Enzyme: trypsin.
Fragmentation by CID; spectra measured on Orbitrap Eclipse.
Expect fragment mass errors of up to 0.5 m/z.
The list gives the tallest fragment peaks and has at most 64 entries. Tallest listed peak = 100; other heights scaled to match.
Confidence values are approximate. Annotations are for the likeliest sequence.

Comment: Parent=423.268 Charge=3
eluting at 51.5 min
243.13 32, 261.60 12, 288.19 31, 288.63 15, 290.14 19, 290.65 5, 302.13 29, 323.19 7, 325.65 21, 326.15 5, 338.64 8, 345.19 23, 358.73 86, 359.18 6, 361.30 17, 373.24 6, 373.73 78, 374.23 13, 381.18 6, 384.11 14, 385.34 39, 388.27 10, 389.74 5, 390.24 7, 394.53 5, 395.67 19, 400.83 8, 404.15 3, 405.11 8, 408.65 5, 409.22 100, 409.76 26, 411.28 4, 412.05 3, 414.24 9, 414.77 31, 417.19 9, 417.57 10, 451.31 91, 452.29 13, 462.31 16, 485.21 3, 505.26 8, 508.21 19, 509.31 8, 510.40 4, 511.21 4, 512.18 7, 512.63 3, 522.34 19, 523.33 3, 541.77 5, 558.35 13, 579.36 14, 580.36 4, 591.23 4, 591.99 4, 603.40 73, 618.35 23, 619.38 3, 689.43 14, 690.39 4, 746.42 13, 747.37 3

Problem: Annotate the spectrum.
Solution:
ion	m/z
y3^2+	290.14
y4^2+	325.65
b4^2+	345.19
b5^2+	373.73
y5^2+	390.24
b6^2+	409.22
precursor-18^3+	417.57
y1	451.31
y1 13C	452.29
y2	522.34
y2 13C	523.33
y3	579.36
y3 13C	580.36
b3	618.35
b3 13C	619.38
b4	689.43
b4 13C	690.39
b5	746.42
b5 13C	747.37

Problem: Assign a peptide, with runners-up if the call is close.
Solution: (+304.21)-ALEAGAK(+304.21)
Posterior probability: 90%
Next best: (+304.21)-AALEGAK(+304.21) 5%